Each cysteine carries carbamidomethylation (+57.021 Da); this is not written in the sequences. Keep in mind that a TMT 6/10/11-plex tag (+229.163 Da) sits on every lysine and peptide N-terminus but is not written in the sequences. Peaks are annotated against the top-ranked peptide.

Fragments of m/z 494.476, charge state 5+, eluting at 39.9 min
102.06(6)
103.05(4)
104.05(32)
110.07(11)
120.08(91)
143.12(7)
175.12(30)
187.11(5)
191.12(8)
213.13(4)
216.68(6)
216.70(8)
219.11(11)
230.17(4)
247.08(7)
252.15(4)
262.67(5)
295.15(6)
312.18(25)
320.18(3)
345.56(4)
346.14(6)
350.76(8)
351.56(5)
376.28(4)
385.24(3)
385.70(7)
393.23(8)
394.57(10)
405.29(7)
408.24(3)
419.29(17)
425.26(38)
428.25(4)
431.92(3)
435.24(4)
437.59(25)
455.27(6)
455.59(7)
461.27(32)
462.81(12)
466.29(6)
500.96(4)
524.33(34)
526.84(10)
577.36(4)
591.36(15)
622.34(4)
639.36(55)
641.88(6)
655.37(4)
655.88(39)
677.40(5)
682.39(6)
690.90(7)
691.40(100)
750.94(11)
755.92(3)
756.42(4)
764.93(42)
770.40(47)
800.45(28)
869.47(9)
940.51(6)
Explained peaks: 102.06: E immonium; 104.05: M immonium; 110.07: H immonium; 120.08: F immonium; 175.12: y1; 191.12: internal AF-CO; 213.13: y3(2+); 219.11: internal AF; 230.17: cleaved tag; 247.08: internal MD; 262.67: y4(2+); 295.15: y2-NH3; 312.18: y2; 320.18: y5(2+); 346.14: internal VMD; 350.76: b2(2+); 351.56: b5(3+); 385.70: y6(2+); 394.57: b6(3+); 408.24: y3-NH3; 419.29: b3(2+); 425.26: y3; 435.24: y7(2+); 437.59: b7(3+); 461.27: b8(3+); 462.81: b4(2+); 524.33: y4; 526.84: b5(2+); 591.36: b6(2+); 622.34: y5-NH3; 639.36: y5; 655.88: b7(2+); 682.39: b8-H2O(2+); 691.40: b8(2+); 755.92: b9-H2O(2+); 756.42: b9-NH3(2+); 764.93: b9(2+); 770.40: y6; 800.45: b10(2+); 869.47: y7; 940.51: y8
Plausible peptides:
* KIHSQEEAFAVMDVLHR - 99%
Calculated monoisotopic mass: 2467.3411 Da | Explained intensity: 86% | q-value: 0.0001 | Precursor neutral mass: 2467.344 Da | Stretches of unproven order: K1-I2

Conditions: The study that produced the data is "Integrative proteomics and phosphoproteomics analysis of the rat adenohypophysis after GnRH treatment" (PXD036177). Species: Rattus norvegicus. Sample details: material: adenohypophysis; multiplexed conditions: negative control and GnRH (gonadorelin) treated. Proteolysis was carried out with trypsin. Peptides were fragmented with HCD and the spectra were recorded on Q Exactive HF.